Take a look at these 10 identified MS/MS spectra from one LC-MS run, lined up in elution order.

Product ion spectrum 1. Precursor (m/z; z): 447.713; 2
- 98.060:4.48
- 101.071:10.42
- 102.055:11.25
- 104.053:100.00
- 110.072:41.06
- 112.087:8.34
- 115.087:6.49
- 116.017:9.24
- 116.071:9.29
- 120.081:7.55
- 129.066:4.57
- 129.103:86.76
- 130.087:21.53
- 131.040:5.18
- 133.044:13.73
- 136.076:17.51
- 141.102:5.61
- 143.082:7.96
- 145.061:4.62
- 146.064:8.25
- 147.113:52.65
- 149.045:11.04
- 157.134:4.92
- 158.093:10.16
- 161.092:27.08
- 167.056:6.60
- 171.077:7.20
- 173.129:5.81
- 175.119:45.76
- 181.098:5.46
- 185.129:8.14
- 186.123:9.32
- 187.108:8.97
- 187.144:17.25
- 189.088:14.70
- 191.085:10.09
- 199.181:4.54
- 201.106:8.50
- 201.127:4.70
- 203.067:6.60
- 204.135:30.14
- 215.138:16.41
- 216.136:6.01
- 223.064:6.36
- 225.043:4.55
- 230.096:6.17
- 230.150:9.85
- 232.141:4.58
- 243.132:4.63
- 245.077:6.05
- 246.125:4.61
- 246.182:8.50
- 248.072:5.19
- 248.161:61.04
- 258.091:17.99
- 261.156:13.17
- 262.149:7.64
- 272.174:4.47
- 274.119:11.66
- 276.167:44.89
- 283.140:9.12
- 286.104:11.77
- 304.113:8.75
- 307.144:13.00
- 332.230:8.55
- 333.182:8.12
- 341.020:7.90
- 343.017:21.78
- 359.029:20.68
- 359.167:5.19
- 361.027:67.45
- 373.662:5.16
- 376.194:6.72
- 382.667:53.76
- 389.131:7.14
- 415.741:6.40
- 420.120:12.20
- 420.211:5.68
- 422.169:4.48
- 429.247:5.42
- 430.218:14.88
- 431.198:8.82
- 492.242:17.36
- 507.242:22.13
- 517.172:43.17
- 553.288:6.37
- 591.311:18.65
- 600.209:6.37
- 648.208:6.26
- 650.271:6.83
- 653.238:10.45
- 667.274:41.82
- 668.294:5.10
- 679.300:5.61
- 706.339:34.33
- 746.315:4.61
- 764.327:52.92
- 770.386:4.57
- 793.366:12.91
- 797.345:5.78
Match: TSDVTDTR (prob. 99%)
Modified residues: none; Calculated mass: 893.4090 Da; Cleavages seen: 6 of 7
Annotation:
| m/z | ion |
|---|---|
| 112.087 | R-NH3 immonium |
| 158.093 | y1-NH3 |
| 161.092 | a2 |
| 171.077 | b2-H2O |
| 175.119 | y1 |
| 189.088 | b2 |
| 276.167 | y2 |
| 286.104 | b3-H2O |
| 304.113 | b3 |
| 492.242 | y4 |
| 591.311 | y5 |
| 706.339 | y6 |
| 793.366 | y7 |

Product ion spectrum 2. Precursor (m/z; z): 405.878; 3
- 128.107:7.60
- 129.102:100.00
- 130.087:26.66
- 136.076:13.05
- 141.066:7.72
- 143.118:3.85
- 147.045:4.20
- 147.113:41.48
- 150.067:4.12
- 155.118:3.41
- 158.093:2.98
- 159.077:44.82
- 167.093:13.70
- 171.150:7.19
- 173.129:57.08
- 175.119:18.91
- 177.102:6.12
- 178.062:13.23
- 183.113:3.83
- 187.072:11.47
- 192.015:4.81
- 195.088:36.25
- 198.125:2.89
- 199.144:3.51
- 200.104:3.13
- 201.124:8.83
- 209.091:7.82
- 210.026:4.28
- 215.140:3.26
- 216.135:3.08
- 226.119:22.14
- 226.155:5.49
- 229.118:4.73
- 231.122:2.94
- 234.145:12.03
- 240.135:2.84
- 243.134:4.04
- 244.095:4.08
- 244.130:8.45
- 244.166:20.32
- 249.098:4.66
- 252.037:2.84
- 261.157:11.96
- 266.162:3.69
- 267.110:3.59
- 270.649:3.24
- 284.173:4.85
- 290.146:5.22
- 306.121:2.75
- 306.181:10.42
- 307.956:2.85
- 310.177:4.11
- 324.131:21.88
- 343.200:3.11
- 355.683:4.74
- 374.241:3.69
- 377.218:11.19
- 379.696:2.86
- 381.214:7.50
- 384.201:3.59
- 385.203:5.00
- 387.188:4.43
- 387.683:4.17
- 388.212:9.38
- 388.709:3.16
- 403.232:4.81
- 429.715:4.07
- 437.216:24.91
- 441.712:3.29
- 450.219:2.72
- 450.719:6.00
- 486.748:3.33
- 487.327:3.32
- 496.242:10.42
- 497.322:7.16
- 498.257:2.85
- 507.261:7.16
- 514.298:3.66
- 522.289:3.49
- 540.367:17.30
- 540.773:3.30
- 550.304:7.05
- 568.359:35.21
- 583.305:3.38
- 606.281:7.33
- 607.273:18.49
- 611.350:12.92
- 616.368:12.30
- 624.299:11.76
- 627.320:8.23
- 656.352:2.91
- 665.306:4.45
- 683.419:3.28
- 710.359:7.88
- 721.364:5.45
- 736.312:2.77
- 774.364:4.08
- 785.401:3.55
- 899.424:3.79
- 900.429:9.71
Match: DKVVM[Oxidation]SHLDR (prob. 90%)
Modified residues: oxidation on M5; Calculated mass: 1214.6078 Da; Cleavages seen: 8 of 9
Annotation:
| m/z | ion |
|---|---|
| 158.093 | y1-NH3 |
| 175.119 | y1 |
| 216.135 | a2 |
| 226.119 | b2-H2O |
| 244.130 | b2 |
| 270.649 | y4(2+) |
| 290.146 | y2 |
| 343.200 | b3 |
| 355.683 | y6-CH4SO(2+) |
| 387.683 | y6(2+) |
| 403.232 | y3 |
| 437.216 | y7(2+) |
| 486.748 | y8(2+) |
| 627.320 | y5 |
| 710.359 | y6-CH4SO |
| 774.364 | y6 |
Probable co-eluting peptide: GHELLNK, charge 2, m/z 405.73; its peaks: y1 147.113, b2 195.088, y2 261.157, b3 324.131, y3 374.241, y4 487.327, b5 550.304, y5 616.368

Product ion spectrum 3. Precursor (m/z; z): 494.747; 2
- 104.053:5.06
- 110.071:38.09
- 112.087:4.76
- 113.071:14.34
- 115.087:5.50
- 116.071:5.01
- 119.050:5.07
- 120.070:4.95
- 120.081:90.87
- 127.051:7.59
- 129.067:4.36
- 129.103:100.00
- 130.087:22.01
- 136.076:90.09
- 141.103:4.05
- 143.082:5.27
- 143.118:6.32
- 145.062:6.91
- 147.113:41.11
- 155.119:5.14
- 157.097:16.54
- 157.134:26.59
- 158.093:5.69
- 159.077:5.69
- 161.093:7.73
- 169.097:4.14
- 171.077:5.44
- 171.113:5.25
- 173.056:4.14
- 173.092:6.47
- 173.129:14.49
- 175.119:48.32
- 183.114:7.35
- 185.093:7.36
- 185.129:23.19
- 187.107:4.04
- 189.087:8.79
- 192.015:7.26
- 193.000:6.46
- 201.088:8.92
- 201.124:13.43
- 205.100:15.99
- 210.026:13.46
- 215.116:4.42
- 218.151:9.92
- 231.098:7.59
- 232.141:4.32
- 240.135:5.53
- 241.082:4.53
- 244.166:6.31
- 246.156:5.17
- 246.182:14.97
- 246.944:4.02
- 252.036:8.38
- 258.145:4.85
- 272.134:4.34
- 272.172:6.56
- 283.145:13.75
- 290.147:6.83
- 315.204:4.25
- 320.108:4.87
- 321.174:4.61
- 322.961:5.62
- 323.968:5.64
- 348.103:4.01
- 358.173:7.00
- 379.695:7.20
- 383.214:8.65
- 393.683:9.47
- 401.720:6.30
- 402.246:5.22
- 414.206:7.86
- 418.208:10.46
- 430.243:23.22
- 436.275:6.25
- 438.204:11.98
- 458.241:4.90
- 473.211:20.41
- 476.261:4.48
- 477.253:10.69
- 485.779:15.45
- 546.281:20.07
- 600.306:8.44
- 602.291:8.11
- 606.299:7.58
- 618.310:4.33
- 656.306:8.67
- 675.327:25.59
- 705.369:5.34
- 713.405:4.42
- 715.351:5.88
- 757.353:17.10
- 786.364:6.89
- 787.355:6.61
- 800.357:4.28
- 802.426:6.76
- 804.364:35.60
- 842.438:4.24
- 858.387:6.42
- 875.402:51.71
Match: IAEEYHAR (prob. 99%)
Modified residues: none; Calculated mass: 987.4774 Da; Cleavages seen: 7 of 7
Annotation:
| m/z | ion |
|---|---|
| 110.071 | H immonium |
| 112.087 | R-NH3 immonium |
| 136.076 | Y immonium |
| 157.134 | a2 |
| 158.093 | y1-NH3 |
| 175.119 | y1 |
| 185.129 | b2 |
| 246.156 | y2 |
| 383.214 | y3 |
| 393.683 | y6-H2O(2+) |
| 438.204 | y7(2+) |
| 546.281 | y4 |
| 675.327 | y5 |
| 804.364 | y6 |
| 875.402 | y7 |

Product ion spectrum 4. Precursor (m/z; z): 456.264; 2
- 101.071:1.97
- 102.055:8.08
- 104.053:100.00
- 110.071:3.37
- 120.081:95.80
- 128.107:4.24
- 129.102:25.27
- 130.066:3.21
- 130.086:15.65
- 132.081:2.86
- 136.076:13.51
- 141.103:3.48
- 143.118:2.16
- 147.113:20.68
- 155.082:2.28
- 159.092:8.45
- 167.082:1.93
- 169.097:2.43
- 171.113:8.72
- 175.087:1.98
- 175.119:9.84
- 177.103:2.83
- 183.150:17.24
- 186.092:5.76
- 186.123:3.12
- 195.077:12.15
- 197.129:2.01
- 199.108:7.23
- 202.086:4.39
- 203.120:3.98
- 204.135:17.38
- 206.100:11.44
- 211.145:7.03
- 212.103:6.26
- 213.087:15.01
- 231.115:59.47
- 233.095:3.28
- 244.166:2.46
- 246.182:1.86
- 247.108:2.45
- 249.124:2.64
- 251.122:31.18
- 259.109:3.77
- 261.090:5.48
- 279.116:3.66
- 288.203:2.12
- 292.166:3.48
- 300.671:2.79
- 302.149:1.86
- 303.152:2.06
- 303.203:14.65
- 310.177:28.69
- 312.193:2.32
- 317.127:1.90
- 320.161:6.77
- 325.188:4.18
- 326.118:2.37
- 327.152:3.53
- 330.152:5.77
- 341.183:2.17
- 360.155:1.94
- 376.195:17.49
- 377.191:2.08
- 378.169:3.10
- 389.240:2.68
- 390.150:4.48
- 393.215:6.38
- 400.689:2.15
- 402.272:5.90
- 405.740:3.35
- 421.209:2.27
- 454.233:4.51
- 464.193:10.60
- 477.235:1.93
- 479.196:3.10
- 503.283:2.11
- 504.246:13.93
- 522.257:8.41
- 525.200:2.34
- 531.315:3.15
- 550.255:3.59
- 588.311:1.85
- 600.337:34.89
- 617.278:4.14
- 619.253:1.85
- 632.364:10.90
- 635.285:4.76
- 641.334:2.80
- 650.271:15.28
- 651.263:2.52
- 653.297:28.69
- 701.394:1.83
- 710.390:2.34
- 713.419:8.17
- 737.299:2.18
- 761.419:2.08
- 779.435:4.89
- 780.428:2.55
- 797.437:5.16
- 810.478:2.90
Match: TPLPNLEK (prob. 90%)
Modified residues: none; Calculated mass: 910.5124 Da; Cleavages seen: 6 of 7
Annotation:
| m/z | ion |
|---|---|
| 102.055 | E immonium |
| 129.102 | y1-H2O |
| 130.086 | y1-NH3 |
| 147.113 | y1 |
| 171.113 | a2 |
| 199.108 | b2 |
| 300.671 | y5(2+) |
| 312.193 | b3 |
| 389.240 | y3 |
| 405.740 | y7(2+) |
| 503.283 | y4 |
| 600.337 | y5 |
| 713.419 | y6 |
| 810.478 | y7 |

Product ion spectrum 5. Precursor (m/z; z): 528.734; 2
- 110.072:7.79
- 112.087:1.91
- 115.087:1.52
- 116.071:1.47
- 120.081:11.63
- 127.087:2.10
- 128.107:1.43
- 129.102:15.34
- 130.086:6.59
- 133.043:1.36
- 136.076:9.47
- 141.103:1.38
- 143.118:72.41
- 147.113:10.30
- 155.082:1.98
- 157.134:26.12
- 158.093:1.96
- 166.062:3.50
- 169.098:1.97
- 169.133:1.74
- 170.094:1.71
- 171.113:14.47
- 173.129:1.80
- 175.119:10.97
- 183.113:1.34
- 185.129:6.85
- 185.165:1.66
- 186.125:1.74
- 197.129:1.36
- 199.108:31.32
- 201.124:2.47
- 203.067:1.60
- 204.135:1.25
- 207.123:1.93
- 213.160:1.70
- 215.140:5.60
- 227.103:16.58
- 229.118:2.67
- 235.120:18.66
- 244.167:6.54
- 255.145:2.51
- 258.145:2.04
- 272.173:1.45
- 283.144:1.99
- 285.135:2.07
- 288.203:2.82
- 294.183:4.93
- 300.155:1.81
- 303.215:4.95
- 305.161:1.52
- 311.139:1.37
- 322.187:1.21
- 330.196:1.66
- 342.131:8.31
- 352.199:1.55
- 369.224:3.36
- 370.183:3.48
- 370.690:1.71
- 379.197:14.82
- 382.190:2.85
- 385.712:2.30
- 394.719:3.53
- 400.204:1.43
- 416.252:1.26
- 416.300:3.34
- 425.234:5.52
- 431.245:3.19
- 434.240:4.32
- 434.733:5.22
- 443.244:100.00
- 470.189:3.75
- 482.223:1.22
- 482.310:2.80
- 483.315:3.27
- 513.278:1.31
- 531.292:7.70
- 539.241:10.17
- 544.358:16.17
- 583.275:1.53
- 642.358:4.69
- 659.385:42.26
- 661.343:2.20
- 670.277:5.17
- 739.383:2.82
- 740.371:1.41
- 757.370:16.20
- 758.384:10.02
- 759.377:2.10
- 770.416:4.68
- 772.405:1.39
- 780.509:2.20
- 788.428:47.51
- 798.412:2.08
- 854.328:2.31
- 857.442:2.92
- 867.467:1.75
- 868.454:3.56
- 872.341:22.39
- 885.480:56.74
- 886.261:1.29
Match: ALDSMGC[Carbamidomethyl]FR (prob. 90%)
Modified residues: carbamidomethylation on C7; Calculated mass: 1055.4528 Da; Cleavages seen: 7 of 8
Annotation:
| m/z | ion |
|---|---|
| 112.087 | R-NH3 immonium |
| 120.081 | F immonium |
| 133.043 | C(cam) immonium |
| 157.134 | a2 |
| 158.093 | y1-NH3 |
| 175.119 | y1 |
| 185.129 | b2 |
| 300.155 | b3 |
| 305.161 | y2-NH3 |
| 322.187 | y2 |
| 482.223 | y3 |
| 539.241 | y4 |
| 670.277 | y5 |
| 854.328 | y7-H2O |
| 872.341 | y7 |

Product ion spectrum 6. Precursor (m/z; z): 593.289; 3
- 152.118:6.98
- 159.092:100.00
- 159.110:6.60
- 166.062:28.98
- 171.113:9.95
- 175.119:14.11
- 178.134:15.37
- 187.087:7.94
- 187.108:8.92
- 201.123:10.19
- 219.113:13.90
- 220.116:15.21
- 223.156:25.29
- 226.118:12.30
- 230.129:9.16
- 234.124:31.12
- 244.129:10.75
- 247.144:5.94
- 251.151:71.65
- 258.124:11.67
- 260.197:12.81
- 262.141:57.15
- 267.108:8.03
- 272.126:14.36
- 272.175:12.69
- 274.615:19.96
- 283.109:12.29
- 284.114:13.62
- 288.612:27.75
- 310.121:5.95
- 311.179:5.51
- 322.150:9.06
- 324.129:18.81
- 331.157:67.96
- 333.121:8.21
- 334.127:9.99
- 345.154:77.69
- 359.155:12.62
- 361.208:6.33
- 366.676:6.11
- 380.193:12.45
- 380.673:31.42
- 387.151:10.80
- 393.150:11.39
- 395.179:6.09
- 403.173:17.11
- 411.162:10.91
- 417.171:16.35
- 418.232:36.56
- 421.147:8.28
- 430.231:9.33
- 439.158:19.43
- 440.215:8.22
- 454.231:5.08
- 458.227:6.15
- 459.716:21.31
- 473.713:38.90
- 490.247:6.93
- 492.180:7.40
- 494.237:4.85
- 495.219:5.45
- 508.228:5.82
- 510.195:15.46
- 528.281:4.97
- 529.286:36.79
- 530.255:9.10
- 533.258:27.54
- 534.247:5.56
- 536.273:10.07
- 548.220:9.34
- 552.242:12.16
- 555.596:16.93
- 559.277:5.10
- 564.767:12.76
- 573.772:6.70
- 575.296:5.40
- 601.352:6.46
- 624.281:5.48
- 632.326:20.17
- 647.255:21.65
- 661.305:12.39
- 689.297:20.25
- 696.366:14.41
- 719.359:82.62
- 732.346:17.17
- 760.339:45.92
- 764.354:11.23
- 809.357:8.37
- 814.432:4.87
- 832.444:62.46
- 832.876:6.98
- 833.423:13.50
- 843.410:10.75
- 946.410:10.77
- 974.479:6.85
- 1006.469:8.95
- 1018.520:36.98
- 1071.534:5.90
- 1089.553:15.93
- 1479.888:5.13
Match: LHEDGHAWLSVDGVDK (prob. 99%)
Modified residues: none; Calculated mass: 1776.8431 Da; Cleavages seen: 14 of 15
Annotation:
| m/z | ion |
|---|---|
| 159.092 | W immonium |
| 187.108 | int SV |
| 201.123 | int LS |
| 223.156 | a2 |
| 244.129 | y2-H2O |
| 251.151 | b2 |
| 258.124 | y5-H2O(2+) |
| 262.141 | y2 |
| 267.108 | int HE |
| 272.126 | int VDG |
| 345.154 | b6(2+) |
| 359.155 | int SVDG |
| 361.208 | y3 |
| 380.193 | b3 |
| 380.673 | b7(2+) |
| 387.151 | int DGVD |
| 418.232 | y4 |
| 439.158 | int HEDG |
| 473.713 | b8(2+) |
| 495.219 | b4 |
| 530.255 | b9(2+) |
| 533.258 | y5 |
| 536.273 | y10-H2O(2+) |
| 552.242 | b5 |
| 555.596 | y15(3+) |
| 564.767 | b10-H2O(2+) |
| 573.772 | b10(2+) |
| 632.326 | y6 |
| 661.305 | a6 |
| 689.297 | b6 |
| 719.359 | y7 |
| 732.346 | a7 |
| 760.339 | b7 |
| 764.354 | y14(2+) |
| 814.432 | y8-H2O |
| 832.444 | y8 |
| 946.410 | b8 |
| 1018.520 | y9 |
| 1089.553 | y10 |

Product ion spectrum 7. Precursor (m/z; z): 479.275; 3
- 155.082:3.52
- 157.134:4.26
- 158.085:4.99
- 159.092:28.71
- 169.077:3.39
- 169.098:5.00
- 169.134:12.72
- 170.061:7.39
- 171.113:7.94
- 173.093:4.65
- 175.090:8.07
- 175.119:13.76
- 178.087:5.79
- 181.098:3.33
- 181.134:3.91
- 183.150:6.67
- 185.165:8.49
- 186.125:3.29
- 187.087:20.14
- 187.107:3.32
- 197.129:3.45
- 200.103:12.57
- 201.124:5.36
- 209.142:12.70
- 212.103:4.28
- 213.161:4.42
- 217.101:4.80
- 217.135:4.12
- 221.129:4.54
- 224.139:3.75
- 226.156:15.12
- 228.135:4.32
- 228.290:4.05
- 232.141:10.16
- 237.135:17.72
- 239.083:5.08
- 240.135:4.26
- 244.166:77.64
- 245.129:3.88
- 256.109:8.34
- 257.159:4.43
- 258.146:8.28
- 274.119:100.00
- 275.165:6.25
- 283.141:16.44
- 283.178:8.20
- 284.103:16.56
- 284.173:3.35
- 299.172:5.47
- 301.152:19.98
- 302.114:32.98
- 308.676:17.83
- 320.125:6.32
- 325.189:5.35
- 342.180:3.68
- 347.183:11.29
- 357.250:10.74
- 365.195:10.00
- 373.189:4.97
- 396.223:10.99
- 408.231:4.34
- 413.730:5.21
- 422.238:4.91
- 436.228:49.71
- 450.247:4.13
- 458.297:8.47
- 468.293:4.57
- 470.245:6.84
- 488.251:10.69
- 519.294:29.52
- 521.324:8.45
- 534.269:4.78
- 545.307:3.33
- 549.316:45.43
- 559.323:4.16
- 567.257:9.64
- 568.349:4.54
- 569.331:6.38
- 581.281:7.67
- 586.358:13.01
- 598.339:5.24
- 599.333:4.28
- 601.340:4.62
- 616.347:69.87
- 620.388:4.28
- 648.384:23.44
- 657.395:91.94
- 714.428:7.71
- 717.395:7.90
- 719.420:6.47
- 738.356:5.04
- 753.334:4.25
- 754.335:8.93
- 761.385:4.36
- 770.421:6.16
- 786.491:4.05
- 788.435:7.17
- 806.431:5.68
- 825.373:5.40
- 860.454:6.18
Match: HVQALVATPPFQK (prob. 99%)
Modified residues: none; Calculated mass: 1434.7983 Da; Cleavages seen: 9 of 12
Annotation:
| m/z | ion |
|---|---|
| 209.142 | a2 |
| 237.135 | b2 |
| 257.159 | y2-H2O |
| 258.146 | y2-NH3 |
| 275.165 | b5(2+) |
| 299.172 | int VQA |
| 308.676 | y5(2+) |
| 342.180 | int PPF |
| 347.183 | b3-H2O |
| 365.195 | b3 |
| 373.189 | int PFQ |
| 422.238 | y3 |
| 436.228 | b4 |
| 470.245 | int PPFQ |
| 519.294 | y4 |
| 521.324 | a5 |
| 549.316 | b5 |
| 616.347 | y5 |
| 620.388 | a6 |
| 648.384 | b6 |
| 717.395 | y6 |
| 719.420 | b7 |
| 770.421 | y7-H2O |
| 788.435 | y7 |

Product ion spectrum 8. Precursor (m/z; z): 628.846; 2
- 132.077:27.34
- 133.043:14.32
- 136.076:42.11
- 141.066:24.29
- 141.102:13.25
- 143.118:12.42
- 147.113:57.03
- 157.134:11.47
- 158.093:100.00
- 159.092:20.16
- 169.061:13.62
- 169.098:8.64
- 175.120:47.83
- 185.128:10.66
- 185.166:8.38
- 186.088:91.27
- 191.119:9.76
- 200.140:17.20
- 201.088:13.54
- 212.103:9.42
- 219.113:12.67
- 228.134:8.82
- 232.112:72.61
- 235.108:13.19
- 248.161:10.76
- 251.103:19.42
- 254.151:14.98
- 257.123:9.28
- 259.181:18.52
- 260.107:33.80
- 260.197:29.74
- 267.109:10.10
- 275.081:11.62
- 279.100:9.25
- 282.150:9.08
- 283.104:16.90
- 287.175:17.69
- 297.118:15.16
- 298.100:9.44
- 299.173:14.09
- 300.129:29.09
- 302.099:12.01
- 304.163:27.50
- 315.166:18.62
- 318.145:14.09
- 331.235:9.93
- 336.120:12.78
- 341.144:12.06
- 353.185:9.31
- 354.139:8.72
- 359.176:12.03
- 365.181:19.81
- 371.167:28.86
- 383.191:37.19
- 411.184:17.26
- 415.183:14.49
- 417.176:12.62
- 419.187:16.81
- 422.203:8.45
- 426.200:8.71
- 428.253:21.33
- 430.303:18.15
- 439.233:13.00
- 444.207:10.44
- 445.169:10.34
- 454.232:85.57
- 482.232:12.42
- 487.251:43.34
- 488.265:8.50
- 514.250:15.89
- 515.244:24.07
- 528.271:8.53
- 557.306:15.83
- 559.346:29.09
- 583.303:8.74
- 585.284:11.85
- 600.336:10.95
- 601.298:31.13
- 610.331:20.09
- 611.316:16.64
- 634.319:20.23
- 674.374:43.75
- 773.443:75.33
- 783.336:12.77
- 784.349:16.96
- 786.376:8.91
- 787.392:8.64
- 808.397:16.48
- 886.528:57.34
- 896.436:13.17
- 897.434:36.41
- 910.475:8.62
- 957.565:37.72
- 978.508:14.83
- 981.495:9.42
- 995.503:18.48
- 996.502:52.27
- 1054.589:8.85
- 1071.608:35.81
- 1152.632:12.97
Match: NANALVDEGLIK (prob. 99%)
Modified residues: none; Calculated mass: 1255.6772 Da; Cleavages seen: 9 of 11
Annotation:
| m/z | ion |
|---|---|
| 147.113 | y1 |
| 158.093 | a2 |
| 169.061 | b2-NH3 |
| 186.088 | b2 |
| 257.123 | int ANA |
| 260.197 | y2 |
| 283.104 | b3-NH3 |
| 299.173 | int NAL |
| 300.129 | b3 |
| 302.099 | int DEG |
| 354.139 | b4-NH3 |
| 371.167 | b4 |
| 415.183 | int DEGL |
| 430.303 | y4 |
| 559.346 | y5 |
| 674.374 | y6 |
| 773.443 | y7 |
| 886.528 | y8 |
| 957.565 | y9 |
| 1054.589 | y10-NH3 |
| 1071.608 | y10 |

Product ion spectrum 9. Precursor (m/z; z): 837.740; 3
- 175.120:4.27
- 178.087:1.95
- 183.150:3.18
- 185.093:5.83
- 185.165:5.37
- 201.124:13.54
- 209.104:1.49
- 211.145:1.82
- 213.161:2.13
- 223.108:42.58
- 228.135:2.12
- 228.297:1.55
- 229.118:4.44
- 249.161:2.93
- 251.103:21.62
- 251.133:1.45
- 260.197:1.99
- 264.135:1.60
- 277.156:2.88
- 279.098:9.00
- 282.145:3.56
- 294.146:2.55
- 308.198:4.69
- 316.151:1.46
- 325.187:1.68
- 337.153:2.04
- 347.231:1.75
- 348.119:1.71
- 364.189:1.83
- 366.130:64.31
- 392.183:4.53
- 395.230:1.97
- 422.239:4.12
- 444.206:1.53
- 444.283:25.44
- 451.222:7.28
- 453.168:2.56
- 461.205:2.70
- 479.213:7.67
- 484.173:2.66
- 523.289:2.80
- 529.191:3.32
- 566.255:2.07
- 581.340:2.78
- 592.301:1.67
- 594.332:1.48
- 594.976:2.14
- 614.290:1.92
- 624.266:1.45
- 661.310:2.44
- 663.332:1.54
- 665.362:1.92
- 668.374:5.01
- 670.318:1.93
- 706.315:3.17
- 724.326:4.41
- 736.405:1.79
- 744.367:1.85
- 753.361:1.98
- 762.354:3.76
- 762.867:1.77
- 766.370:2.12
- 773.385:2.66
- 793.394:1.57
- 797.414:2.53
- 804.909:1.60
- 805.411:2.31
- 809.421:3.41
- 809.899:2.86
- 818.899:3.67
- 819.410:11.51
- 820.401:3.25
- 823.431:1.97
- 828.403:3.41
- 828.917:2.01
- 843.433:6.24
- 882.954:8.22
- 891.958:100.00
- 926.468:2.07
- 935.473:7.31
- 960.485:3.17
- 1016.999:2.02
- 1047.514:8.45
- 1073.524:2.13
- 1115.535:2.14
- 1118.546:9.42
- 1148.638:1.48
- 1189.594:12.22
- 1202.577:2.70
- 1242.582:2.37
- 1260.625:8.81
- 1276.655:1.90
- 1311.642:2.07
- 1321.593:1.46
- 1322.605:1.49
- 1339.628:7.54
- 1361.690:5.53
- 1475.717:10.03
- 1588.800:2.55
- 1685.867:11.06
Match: SYDIYSPPINTAAASYESHPSLK (prob. 99%)
Modified residues: none; Calculated mass: 2510.1965 Da; Cleavages seen: 20 of 22
Annotation:
| m/z | ion |
|---|---|
| 183.150 | int PI-CO |
| 185.093 | int SP |
| 201.124 | int SL |
| 211.145 | int PI |
| 223.108 | a2 |
| 228.135 | int IN |
| 229.118 | int DI |
| 249.161 | int IY-CO |
| 251.103 | b2 |
| 260.197 | y2 |
| 264.135 | int SPP-H2O |
| 277.156 | int IY |
| 279.098 | int YD |
| 282.145 | int SPP |
| 308.198 | int PPI |
| 325.187 | int PIN |
| 347.231 | y3 |
| 348.119 | b3-H2O |
| 364.189 | int IYS |
| 366.130 | b3 |
| 392.183 | int YDI |
| 395.230 | int SPPI |
| 422.239 | int PPIN |
| 444.283 | y4 |
| 451.222 | a4 |
| 461.205 | b4-H2O |
| 479.213 | b4 |
| 523.289 | int PPINT |
| 581.340 | y5 |
| 624.266 | b5-H2O |
| 668.374 | y6 |
| 797.414 | y7 |
| 843.433 | y16(2+) |
| 882.954 | y17-H2O(2+) |
| 891.958 | y17(2+) |
| 926.468 | y18-H2O(2+) |
| 935.473 | y18(2+) |
| 960.485 | y8 |
| 1016.999 | y19(2+) |
| 1047.514 | y9 |
| 1118.546 | y10 |
| 1189.594 | y11 |
| 1260.625 | y12 |
| 1322.605 | b12 |
| 1361.690 | y13 |
| 1475.717 | y14 |
| 1588.800 | y15 |
| 1685.867 | y16 |

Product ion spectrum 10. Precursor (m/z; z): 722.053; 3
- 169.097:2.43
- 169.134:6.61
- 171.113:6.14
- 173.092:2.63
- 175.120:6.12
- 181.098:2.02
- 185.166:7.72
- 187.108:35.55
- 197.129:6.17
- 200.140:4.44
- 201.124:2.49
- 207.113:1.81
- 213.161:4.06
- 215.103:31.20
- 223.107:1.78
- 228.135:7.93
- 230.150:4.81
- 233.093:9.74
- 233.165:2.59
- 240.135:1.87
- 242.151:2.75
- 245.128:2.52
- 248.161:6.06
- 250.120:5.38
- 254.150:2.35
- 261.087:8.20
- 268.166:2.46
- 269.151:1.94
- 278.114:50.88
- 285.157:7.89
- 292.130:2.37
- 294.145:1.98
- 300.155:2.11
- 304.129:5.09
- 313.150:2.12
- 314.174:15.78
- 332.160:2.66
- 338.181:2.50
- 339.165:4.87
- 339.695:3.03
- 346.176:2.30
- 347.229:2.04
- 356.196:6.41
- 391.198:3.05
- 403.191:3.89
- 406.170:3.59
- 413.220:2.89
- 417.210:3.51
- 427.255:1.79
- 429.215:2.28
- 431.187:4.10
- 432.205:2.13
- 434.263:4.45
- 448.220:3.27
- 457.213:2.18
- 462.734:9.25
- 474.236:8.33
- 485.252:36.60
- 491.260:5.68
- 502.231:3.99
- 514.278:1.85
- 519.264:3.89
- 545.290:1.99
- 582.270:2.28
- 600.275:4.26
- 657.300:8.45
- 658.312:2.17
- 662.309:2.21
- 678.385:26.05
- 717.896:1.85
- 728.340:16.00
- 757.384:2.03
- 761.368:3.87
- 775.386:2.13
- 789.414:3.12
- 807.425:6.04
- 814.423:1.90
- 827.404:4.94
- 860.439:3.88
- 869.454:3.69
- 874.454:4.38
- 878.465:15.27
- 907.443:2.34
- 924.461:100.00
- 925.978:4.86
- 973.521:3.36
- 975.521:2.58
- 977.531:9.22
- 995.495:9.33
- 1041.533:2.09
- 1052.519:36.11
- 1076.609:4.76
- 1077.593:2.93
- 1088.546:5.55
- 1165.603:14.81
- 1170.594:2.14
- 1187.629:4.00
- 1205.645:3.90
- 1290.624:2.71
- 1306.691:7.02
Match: DVVISDTKTEVVAEPFSVTK (prob. 99%)
Modified residues: none; Calculated mass: 2163.1311 Da; Cleavages seen: 14 of 19
Annotation:
| m/z | ion |
|---|---|
| 187.108 | a2 |
| 215.103 | b2 |
| 230.150 | y2-H2O |
| 248.161 | y2 |
| 300.155 | int VAE |
| 314.174 | b3 |
| 332.160 | int PFS |
| 339.695 | y6(2+) |
| 347.229 | y3 |
| 427.255 | b4 |
| 434.263 | y4 |
| 678.385 | y6 |
| 717.896 | y13(2+) |
| 789.414 | y7-H2O |
| 807.425 | y7 |
| 860.439 | y8-H2O |
| 869.454 | y16(2+) |
| 878.465 | y8 |
| 925.978 | y17(2+) |
| 975.521 | y18(2+) |
| 977.531 | y9 |
| 1076.609 | y10 |
| 1088.546 | b10 |
| 1170.594 | b11-NH3 |
| 1187.629 | b11 |
| 1205.645 | y11 |
| 1306.691 | y12 |

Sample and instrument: The sample analysed here came from Bombyx mori. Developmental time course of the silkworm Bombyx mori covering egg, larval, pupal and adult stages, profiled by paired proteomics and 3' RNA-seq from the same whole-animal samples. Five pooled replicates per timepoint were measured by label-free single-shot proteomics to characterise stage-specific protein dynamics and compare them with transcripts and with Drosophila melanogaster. The digestion used trypsin. Instrument used: Orbitrap Exploris 480. Fragmentation used: HCD.